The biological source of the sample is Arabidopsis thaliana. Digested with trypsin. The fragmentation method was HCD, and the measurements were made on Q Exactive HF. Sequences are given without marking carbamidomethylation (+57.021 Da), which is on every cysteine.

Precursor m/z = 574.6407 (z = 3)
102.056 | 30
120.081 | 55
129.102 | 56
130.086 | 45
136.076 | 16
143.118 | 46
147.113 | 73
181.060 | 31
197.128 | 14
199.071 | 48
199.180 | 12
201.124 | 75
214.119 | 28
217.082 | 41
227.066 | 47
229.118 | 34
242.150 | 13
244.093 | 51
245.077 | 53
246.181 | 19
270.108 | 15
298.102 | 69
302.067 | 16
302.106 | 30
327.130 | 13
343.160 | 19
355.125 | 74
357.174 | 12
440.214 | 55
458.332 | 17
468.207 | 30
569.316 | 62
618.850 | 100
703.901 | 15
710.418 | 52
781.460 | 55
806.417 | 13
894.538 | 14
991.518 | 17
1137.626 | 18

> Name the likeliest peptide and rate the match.
EDAGIVNELAHDVLVK (prob. 99%)

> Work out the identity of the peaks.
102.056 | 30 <a(1)>
120.081 | 55 <unknown>
129.102 | 56 <y(1)-H2O>
130.086 | 45 <y(1)-NH3>
136.076 | 16 <unknown>
143.118 | 46 <unknown>
147.113 | 73 <y(1)>
181.060 | 31 <unknown>
197.128 | 14 <unknown>
199.071 | 48 <unknown>
199.180 | 12 <unknown>
201.124 | 75 <unknown>
214.119 | 28 <int(VN)>
217.082 | 41 <a(2)>
227.066 | 47 <b(2)-H2O>
229.118 | 34 <unknown>
242.150 | 13 <int(AGI)>
244.093 | 51 <int(NE)>
245.077 | 53 <b(2)>
246.181 | 19 <y(2)>
270.108 | 15 <unknown>
298.102 | 69 <b(3)-H2O>
302.067 | 16 <unknown>
302.106 | 30 <unknown>
327.130 | 13 <unknown>
343.160 | 19 <int(VNE)>
355.125 | 74 <b(4)-H2O>
357.174 | 12 <int(NEL)>
440.214 | 55 <unknown>
458.332 | 17 <y(4)>
468.207 | 30 <b(5)-H2O>
569.316 | 62 <y(10)²⁺>
618.850 | 100 <y(11)²⁺>
703.901 | 15 <y(13)²⁺>
710.418 | 52 <y(6)>
781.460 | 55 <y(7)>
806.417 | 13 <unknown>
894.538 | 14 <y(8)>
991.518 | 17 <unknown>
1137.626 | 18 <y(10)>

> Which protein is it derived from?
Ribosome 60S biogenesis amino-terminal protein (EMB2788, F4JVU5), residues 292 to 307 (shared; other genes: 5).

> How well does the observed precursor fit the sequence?
+0.4 ppm, based on a calculated m/z of 574.6405.